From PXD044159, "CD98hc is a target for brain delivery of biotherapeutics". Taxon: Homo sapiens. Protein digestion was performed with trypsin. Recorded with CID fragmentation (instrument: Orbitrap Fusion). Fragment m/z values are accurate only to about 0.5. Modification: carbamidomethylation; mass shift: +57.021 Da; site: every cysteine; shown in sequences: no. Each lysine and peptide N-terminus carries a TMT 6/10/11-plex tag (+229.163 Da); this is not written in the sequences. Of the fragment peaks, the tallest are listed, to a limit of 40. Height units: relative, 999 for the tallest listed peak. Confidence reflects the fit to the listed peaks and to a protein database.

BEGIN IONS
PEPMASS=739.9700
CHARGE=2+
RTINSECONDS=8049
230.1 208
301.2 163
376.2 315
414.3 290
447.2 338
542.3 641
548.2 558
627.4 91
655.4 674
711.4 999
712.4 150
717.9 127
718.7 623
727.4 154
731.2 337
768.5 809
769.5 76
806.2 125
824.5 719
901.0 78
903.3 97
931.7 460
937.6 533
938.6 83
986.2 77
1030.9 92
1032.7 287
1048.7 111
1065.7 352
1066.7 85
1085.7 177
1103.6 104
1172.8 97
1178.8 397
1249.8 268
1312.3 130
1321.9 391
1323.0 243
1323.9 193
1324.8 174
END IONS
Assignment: ALQLLYTAK
Estimated probability: 99%
Other possibilities: nothing close
PTMs: only the fixed ones; Error: -1.3 ppm; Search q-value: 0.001; Protein match: Talin-1 (TLN1, Q9Y490); Protein positions: 1772-1780; Species: Homo sapiens; Residues whose order the peaks leave open: none
Annotation: 301.2 is b1; 376.2 is y1; 414.3 is b2; 447.2 is y2; 542.3 is b3; 548.2 is y3; 655.4 is b4; 711.4 is y4; 712.4 is y4 isotope; 731.2 is prec-H2O²⁺; 768.5 is b5; 769.5 is b5 isotope; 824.5 is y5; 931.7 is b6; 937.6 is y6; 938.6 is y6 isotope; 1032.7 is b7; 1048.7 is y7-NH3; 1065.7 is y7; 1066.7 is y7 isotope; 1085.7 is b8-H2O; 1103.6 is b8; 1178.8 is y8